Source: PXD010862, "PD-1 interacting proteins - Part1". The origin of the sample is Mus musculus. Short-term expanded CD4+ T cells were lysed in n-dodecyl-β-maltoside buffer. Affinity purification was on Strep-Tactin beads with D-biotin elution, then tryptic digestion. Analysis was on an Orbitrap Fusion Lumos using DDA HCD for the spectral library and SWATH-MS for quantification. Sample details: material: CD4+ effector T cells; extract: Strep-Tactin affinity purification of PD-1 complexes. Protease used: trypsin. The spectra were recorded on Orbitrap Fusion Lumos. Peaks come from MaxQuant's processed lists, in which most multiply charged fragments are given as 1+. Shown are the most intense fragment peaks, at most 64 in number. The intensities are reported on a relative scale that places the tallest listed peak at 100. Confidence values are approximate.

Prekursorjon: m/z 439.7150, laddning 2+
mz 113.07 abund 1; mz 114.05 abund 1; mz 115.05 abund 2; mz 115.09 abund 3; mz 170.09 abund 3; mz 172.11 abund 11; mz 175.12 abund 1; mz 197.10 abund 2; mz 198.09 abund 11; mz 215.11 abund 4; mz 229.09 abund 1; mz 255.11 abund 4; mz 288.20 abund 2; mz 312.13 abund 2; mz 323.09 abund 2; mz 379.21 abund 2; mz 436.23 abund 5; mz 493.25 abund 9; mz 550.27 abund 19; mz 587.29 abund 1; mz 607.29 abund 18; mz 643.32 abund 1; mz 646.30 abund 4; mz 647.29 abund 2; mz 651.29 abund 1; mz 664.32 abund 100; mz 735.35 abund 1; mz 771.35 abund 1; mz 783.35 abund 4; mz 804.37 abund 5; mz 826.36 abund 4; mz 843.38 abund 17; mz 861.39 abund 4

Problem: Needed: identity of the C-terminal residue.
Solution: That is arginine (R).

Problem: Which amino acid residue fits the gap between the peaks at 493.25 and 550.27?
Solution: The separation is 57.02, consistent with glycine (G) at residue mass 57.02.

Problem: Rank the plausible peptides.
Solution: DRGGFGGGR
Estimated probability: 0.98

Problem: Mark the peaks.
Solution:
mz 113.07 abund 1 none; mz 114.05 abund 1 none; mz 115.05 abund 2 none; mz 115.09 abund 3 none; mz 170.09 abund 3 none; mz 172.11 abund 11 none; mz 175.12 abund 1 y1; mz 197.10 abund 2 none; mz 198.09 abund 11 none; mz 215.11 abund 4 y2-NH3; mz 229.09 abund 1 none; mz 255.11 abund 4 b2-NH3; mz 288.20 abund 2 none; mz 312.13 abund 2 b3-NH3; mz 323.09 abund 2 none; mz 379.21 abund 2 none; mz 436.23 abund 5 none; mz 493.25 abund 9 y5; mz 550.27 abund 19 y6; mz 587.29 abund 1 none; mz 607.29 abund 18 y7; mz 643.32 abund 1 none; mz 646.30 abund 4 none; mz 647.29 abund 2 b7; mz 651.29 abund 1 none; mz 664.32 abund 100 none; mz 735.35 abund 1 none; mz 771.35 abund 1 none; mz 783.35 abund 4 none; mz 804.37 abund 5 none; mz 826.36 abund 4 none; mz 843.38 abund 17 none; mz 861.39 abund 4 none

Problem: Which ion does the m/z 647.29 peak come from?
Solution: m/z 647.29 = b7; the first 7 residues (DRGGFGG), charge 1+.